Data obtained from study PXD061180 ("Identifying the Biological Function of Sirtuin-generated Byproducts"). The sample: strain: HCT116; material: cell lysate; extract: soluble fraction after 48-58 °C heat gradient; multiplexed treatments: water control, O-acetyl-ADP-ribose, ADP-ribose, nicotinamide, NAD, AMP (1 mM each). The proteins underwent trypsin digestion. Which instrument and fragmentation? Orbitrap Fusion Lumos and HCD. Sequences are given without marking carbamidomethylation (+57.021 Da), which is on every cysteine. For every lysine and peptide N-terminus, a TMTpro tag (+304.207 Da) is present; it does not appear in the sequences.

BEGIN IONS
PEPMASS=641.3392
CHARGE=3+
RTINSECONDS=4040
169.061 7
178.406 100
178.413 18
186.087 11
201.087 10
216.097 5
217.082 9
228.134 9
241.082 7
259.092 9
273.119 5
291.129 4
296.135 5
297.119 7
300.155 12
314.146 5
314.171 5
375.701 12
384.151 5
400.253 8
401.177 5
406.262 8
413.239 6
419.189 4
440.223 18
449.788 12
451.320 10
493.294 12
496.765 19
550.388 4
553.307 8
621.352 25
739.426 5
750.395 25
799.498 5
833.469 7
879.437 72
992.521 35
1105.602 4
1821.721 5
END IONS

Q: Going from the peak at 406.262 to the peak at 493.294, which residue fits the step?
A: Difference 87.032, in line with serine (S) (residue mass 87.032).

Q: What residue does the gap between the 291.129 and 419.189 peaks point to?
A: The gap comes to 128.060. The residue that fits is glutamine (Q), residue mass 128.059.

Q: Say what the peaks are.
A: y3+ 291.129, y4+ 419.189, b1+ 406.262, b2+ 493.294, b3+ 621.352, b4+ 750.395, b5+ 879.437, b6+ 992.521, b7+ 1105.602, y2-H2O+ 216.097, y2-NH3+ 217.082, y3-H2O+ 273.119, y4-H2O+ 401.177, internal AEV 300.155, internal QGQ 314.146, internal LAE 314.171, internal LAEV 413.239

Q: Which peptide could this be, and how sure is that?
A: TSQEELLAEVVQGQS [99%]

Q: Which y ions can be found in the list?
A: y3 and y4.

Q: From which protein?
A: Zinc finger CCCH domain-containing protein 14 (ZC3H14, Q6PJT7), residues 389 to 403.

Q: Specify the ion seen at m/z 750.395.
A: The peak at m/z 750.395 comes from b4+, that is, the first 4 residues (TSQE), charge 1+.